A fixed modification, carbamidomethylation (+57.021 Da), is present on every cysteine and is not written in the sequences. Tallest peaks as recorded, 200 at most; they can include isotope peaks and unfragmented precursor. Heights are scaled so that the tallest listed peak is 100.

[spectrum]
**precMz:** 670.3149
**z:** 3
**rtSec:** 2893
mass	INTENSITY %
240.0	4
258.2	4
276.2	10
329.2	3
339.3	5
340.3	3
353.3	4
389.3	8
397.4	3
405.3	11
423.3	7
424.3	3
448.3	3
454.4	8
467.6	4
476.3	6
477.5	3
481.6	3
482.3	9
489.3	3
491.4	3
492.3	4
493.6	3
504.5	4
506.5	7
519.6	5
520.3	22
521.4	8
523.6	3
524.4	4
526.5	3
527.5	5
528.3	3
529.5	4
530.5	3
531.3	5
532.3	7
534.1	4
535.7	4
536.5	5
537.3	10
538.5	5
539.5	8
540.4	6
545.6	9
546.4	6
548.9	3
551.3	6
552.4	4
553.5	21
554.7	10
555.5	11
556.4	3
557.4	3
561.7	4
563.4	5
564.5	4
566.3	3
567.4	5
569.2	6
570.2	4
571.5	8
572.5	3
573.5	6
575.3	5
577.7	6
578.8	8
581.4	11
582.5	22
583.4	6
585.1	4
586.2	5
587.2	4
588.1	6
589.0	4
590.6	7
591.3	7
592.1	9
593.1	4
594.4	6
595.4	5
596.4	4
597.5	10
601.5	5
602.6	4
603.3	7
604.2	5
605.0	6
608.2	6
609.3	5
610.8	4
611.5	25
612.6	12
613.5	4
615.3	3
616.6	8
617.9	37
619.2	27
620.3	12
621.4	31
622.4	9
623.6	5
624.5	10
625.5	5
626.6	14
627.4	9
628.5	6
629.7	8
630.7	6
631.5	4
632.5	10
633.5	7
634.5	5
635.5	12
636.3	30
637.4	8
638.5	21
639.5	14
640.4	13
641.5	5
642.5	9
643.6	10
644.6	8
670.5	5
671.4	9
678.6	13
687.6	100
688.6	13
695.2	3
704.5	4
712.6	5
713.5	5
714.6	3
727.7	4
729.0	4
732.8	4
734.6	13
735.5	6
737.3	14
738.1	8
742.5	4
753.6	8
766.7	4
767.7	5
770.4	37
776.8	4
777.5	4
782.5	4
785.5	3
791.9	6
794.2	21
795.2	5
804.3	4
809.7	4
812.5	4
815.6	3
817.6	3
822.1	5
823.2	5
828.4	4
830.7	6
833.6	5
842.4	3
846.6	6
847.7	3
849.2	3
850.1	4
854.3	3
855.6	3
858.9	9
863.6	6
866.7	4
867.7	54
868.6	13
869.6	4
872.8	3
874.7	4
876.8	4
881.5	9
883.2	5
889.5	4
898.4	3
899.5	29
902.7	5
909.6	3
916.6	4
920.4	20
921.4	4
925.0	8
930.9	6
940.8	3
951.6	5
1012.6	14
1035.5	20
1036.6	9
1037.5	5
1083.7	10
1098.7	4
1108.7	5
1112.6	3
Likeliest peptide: CDFNVPLKN[+0.9840]GEITDETR
Match probability: 0.99
PTMs: deamidation on N9
Chemical formula: C84H133N23O32S
Calculated mass: 2007.9208 Da
Explained intensity: 28%
Bond coverage: 10 of 16
Residues whose order the peaks leave open: C1-N4, P6-L7, G10-E11, T16-R17
Matched peaks:
687.6: y12^2
867.7: y15^2 or b15^2
621.4: y5
636.3: b5
582.5: y10^2
520.3: y4
794.2: y14^2 or b14-18^2
638.5: b11^2
1035.5: y9
920.4: y8
734.6: y6
405.3: y3
276.2: y2
537.3: b4
622.4: y5+i
545.6: b9^2
1036.6: y9+i
521.4: y4+i
637.4: b5+i
735.5: y6+i
921.4: y8+i

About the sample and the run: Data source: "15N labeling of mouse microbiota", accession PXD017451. Sample details: organism: Mus musculus gut microbiota; material: stool; treatment: 15N-labelled diet; mixture: labelled sample plus unlabelled day 0 reference. The sample was digested using trypsin. Recorded with CID fragmentation (instrument: LTQ Orbitrap Elite). Expect fragment mass errors of up to 0.5 m/z.